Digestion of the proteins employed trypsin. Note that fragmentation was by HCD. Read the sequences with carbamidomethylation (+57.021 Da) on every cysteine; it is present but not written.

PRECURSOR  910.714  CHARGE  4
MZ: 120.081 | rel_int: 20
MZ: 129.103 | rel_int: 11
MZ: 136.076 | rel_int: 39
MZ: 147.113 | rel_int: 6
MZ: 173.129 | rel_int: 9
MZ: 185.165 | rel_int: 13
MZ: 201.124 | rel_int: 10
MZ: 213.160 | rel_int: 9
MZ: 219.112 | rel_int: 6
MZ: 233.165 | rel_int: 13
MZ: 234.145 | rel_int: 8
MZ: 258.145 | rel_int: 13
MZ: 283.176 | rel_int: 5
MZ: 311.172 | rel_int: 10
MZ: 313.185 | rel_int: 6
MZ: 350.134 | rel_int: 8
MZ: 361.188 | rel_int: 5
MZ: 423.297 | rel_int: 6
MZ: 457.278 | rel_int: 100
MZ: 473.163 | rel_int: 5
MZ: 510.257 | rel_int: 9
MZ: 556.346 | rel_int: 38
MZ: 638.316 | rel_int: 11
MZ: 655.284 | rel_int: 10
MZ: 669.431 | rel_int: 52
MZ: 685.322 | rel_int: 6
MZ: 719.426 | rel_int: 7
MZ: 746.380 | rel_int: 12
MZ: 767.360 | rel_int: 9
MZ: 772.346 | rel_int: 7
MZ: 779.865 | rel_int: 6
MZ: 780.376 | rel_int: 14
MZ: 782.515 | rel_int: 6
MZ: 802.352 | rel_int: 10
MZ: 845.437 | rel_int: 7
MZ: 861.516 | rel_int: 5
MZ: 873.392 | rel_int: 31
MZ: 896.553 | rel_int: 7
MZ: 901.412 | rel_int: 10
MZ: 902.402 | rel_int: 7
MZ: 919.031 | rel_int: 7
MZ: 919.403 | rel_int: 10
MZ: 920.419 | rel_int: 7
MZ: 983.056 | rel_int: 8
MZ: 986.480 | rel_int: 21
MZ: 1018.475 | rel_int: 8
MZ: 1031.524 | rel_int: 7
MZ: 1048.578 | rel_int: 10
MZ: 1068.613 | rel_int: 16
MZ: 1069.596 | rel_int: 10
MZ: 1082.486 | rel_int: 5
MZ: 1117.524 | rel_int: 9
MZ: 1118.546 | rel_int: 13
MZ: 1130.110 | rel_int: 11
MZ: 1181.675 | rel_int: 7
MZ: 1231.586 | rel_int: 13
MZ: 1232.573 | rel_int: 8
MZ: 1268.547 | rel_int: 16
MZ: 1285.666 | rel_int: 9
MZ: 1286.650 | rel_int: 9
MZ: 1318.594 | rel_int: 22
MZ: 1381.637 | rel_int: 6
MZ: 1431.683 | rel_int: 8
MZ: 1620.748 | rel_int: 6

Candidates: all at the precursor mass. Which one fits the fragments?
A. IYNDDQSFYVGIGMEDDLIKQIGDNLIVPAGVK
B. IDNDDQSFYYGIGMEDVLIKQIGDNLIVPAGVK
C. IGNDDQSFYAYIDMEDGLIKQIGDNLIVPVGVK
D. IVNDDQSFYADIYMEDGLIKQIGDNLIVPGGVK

Candidate D: IVNDDQSFYADIYMEDGLIKQIGDNLIVPGGVK. Count of matched b and y ions: 1 for A, 1 for B, 2 for C and 17 for D.

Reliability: confident
Assignments: F immonium = 120.081, y1-H2O = 129.103, Y immonium = 136.076, y1 = 147.113, a2 = 185.165, b2 = 213.160, internal VPGG = 311.172, internal YAD = 350.134, internal LIVP = 423.297, y5 = 457.278, internal NDDQ = 473.163, y6 = 556.346, y7 = 669.431, b6 = 685.322, y14²⁺ = 719.426, b7 = 772.346, y8 = 782.515, y9 = 896.553, b8-H2O = 901.412, y19²⁺ = 983.056, y20²⁺ = 1048.578, y11 = 1068.613, b9 = 1082.486, y21²⁺ = 1130.110, b11 = 1268.547, b12 = 1381.637